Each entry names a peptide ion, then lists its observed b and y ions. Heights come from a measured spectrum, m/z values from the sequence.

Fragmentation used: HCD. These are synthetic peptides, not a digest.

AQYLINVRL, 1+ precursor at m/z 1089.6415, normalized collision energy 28
200.1030	26	b2
288.2030	23	y2
363.1663	85	b3
387.2714	20	y3
476.2504	100	b4
589.3344	49	b5
703.3774	27	b6
802.4457	56	b7
958.5469	79	b8

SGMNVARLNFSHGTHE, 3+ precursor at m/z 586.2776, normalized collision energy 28
145.0608	13	b2
148.0604	11	y1
276.1013	9	b3
285.1194	19	y2
290.6273	10	y5++
334.1433	6	y6++
358.6790	3	b7++
386.1670	5	y3
390.1442	12	b4
407.6776	5	y7++
415.2211	1	b8++
443.1885	20	y4
464.6990	1	y8++
472.2426	4	b9++
489.2126	8	b5
521.2410	2	y9++
545.7767	2	b10++
560.2497	2	b6
580.2474	26	y5
589.2928	1	b11++
599.2916	11	y10++
634.8102	76	y11++
657.8222	2	b12++
667.2794	15	y6
684.3444	43	y12++
686.3329	2	b13++
716.3508	3	b7
736.8568	3	b14++
741.3658	100	y13++
805.3862	4	b15++
806.8861	23	y14++
814.3478	7	y7
829.4349	2	b8
835.3968	16	y15++
928.3907	3	y8
943.4778	6	b9
1041.4749	2	y9
1090.5463	2	b10
1177.5782	3	b11

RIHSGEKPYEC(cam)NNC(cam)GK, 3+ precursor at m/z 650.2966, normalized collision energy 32
147.1128	17	y1
204.1293	21	b3++
204.1343	21	y2
340.6774	12	b6++
364.1649	26	y3
404.7249	40	b7++
407.2514	15	b3
494.2834	12	b4
534.7829	16	b9++
551.3049	16	b5
571.2237	70	y9++
592.2508	17	y5
635.2712	21	y10++
680.3475	70	b6
752.2814	24	y6
808.4424	100	b7
873.3777	12	b14++
881.3240	36	y7
1044.3873	48	y8
1141.4401	91	y9

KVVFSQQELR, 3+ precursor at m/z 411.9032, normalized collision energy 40
175.1190	100	y1
228.1707	11	b2
273.1557	1	y4++
288.2030	87	y2
327.2391	33	b3
417.2456	48	y3
474.3075	17	b4
545.3042	46	y4
561.3395	4	b5
673.3628	4	y5
689.3981	2	b6
760.3948	4	y6

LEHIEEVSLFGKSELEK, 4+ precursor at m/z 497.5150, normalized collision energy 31
147.1128	27	y1
243.1339	10	b2
276.1554	6	y2
311.6634	5	b5++
367.2082	2	y6++
376.1847	10	b6++
380.1928	49	b3
389.2395	8	y3
395.7189	23	y7++
469.2531	100	y8++
493.2769	19	b4
518.2820	3	y4
525.7951	24	y9++
569.3112	68	y10++
582.3087	7	y15+++
605.3141	29	y5
614.3157	3	b16+++
622.3195	28	b5
625.3229	12	y16+++
627.8219	2	b11++
683.3666	9	y12++
733.4091	8	y6
747.8879	10	y13++
751.3621	62	b6
790.4305	52	y7
804.4300	10	y14++
850.4305	8	b7
937.4807	42	y16++
937.4989	42	y8
1137.6150	2	y10

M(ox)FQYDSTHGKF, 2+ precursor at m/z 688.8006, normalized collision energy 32
166.0863	39	y1
294.1812	65	y2
295.1111	38	b2
423.1697	48	b3
791.3682	50	y7
954.4316	84	y8
1082.4901	100	y9

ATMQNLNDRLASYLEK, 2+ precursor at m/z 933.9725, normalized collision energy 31
147.1128	67	y1
173.0921	25	b2
276.1554	100	y2
304.1326	8	b3
389.2395	83	y3
432.1911	17	b4
522.7482	5	b9++
546.2341	18	b5
552.3028	44	y4
579.2902	8	b10++
614.8088	23	b11++
639.3348	78	y5
658.3248	31	b12++
659.3181	8	b6
710.3719	23	y6
718.3806	26	y12++
739.8564	22	b13++
782.4099	57	y13++
796.3985	8	b14++
823.4560	12	y7
847.9302	94	y14++
860.9198	6	b15++
888.3880	17	b8
898.4540	33	y15++
979.5571	72	y8
1044.4891	6	b9
1094.5841	17	y9
1157.5731	20	b10
1208.6270	54	y10
1228.6102	66	b11
1315.6423	48	b12
1321.7111	28	y11
1435.7540	40	y12
1478.7057	82	b13
1563.8125	48	y13
1591.7897	85	b14
1720.8323	51	b15

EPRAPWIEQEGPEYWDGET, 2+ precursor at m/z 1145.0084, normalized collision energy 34
120.0655	12	y1
227.1026	90	b2
383.2037	37	b3
454.2408	43	b4
551.2936	9	b5
607.2358	25	y5
695.8411	9	b12++
737.3729	45	b6
760.3624	8	b13++
770.2991	15	y6
850.4570	100	b7
979.4996	77	b8
1053.4160	9	y9
1107.5582	81	b9
1236.6007	89	b10
1293.6222	67	b11
1390.6750	31	b12
1519.7175	82	b13
1682.7809	29	b14

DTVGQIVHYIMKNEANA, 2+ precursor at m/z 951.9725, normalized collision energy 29
204.0979	14	y2
217.0819	29	b2
501.2303	41	b5
614.3144	51	b6
646.3155	42	y6
713.3828	17	b7
750.3874	44	b13++
777.3560	54	y7
794.4011	52	y14++
814.9087	54	b14++
850.4272	100	b15++
850.4418	100	b8
890.4400	29	y8
907.4487	80	b16++
1013.5051	65	b9
1053.5034	34	y9
1126.5891	83	b10
1190.5623	56	y10
1257.6296	71	b11
1289.6307	29	y11
1385.7246	20	b12